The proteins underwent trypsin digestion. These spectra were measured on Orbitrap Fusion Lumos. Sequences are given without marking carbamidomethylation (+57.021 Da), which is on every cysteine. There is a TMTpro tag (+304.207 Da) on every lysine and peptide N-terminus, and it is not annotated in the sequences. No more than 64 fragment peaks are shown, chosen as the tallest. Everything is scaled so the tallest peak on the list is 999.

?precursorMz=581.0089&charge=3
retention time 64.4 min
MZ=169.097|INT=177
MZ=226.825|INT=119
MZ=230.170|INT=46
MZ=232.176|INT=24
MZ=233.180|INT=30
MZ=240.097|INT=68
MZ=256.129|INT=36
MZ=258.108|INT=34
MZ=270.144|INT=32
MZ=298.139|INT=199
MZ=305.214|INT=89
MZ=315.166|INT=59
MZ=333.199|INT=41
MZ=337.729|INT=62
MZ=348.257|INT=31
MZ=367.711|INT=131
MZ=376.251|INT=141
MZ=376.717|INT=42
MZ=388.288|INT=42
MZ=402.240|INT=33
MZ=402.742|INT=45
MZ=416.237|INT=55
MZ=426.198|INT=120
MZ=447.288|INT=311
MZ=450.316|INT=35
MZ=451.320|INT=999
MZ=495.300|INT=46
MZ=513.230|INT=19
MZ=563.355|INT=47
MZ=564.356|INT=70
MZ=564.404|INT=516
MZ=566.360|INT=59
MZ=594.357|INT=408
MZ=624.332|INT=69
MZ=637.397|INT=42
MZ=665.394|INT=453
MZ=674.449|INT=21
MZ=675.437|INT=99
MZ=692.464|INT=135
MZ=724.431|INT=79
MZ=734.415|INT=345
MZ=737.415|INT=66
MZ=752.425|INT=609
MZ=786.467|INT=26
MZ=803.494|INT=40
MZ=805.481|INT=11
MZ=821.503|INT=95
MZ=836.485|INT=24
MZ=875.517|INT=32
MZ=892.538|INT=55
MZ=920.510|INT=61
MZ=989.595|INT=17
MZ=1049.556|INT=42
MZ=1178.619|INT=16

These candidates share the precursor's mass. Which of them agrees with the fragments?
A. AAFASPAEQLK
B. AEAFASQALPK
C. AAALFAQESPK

Select A (AAFASPAEQLK). Totals of matched b and y ions: 14 for A, 2 for B and 3 for C.

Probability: 99%
Peak identities: 451.320: y_1; 564.404: y_2; 692.464: y_3; 821.503: y_4; 892.538: y_5; 989.595: y_6; 495.300: y_6²⁺; 376.251: b_1; 447.288: b_2; 594.357: b_3; 665.394: b_4; 752.425: b_5; 920.510: b_7; 1049.556: b_8; 674.449: y_3-H2O; 675.437: y_3-NH3; 803.494: y_4-H2O; 402.742: y_4-NH3²⁺; 875.517: y_5-NH3; 734.415: b_5-H2O; 348.257: a_1; 566.360: a_3; 637.397: a_4; 724.431: a_5; 169.097: internal PA; 240.097: internal EQ-H2O; 256.129: internal ASP; 258.108: internal EQ; 298.139: internal PAE; 426.198: internal PAEQ; 305.214: cleaved tag